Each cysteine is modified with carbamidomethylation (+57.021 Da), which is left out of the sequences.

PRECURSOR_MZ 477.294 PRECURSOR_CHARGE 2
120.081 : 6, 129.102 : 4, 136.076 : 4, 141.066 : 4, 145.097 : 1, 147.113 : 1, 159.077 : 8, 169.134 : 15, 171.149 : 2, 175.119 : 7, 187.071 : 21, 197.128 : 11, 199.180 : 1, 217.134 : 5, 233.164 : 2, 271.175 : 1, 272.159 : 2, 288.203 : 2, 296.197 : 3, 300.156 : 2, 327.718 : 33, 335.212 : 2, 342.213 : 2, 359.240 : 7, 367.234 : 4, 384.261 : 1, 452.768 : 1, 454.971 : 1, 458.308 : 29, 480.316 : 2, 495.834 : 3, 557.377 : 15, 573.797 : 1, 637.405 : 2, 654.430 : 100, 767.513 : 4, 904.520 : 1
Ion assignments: y1+ +R = 175.119 | y2+ +I = 288.203 | y3+ +A = 359.240 | y4+ +V = 458.308 | y5+ +V = 557.377 | y6+ +P = 654.430 | y6++ = 327.718 | y7+ +I = 767.513 | y7++ = 384.261 | b2+ +GE = 187.071 | b3+ +I = 300.156 | y2-NH3+ = 271.175 | y3-NH3+ = 342.213 | y6-NH3+ = 637.405 | a2+ = 159.077 | a3+ = 272.159 | internal-PV-CO = 169.134 | internal-PV = 197.128 | internal-PVV = 296.197 | internal-PVVA = 367.234 | internal-PVVAI = 480.316
Assignment: GEIPVVAIR [near certain]
Chemical formula: C43H76N12O12
Calculated monoisotopic mass: 952.5706 Da
Intensity explained: 87%
Bonds covered: 7 of 8

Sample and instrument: Taxonomy: Homo sapiens. Fragmentation by HCD.